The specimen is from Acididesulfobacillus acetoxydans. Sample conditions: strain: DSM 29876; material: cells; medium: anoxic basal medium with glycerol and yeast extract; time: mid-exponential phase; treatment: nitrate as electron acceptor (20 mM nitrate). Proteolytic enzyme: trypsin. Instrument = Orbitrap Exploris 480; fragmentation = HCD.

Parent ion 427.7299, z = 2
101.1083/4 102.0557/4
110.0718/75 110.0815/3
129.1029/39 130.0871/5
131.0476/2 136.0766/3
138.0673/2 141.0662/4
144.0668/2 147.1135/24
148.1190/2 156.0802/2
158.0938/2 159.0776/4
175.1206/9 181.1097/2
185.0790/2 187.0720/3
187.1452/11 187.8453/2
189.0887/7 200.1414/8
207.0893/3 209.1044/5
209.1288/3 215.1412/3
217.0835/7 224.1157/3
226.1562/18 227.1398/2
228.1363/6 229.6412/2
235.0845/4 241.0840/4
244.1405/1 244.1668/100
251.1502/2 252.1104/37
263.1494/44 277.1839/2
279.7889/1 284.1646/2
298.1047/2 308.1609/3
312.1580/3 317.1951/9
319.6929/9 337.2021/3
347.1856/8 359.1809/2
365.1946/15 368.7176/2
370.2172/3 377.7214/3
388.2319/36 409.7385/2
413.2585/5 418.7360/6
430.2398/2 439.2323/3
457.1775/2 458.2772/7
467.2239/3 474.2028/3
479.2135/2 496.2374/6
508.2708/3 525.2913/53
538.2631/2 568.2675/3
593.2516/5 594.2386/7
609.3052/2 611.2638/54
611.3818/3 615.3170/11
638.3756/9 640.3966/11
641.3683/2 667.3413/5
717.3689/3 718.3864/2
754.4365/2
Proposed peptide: DTIHAAAR
Probability: 0.99
Close rivals: none close
Molecular formula: C35H59N13O12 | Error: +5.4 ppm | Bonds covered: 7 of 7 | Protein: NADPH-dependent FMN reductase (DEACI_0881, A0A8S0W6Y0) | Location: 169-176 | Measured neutral mass: 853.445 Da
Annotation:
mz,ion
175.1206,y1
317.1951,y3
388.2319,y4
525.2913,y5
263.1494,y5^2
638.3756,y6
319.6929,y6^2
370.2172,y7^2
217.0835,b2
467.2239,b4
538.2631,b5
609.3052,b6
158.0938,y1-NH3
508.2708,y5-NH3
312.1580,b3-H2O
189.0887,a2
439.2323,a4
110.0718,immonium H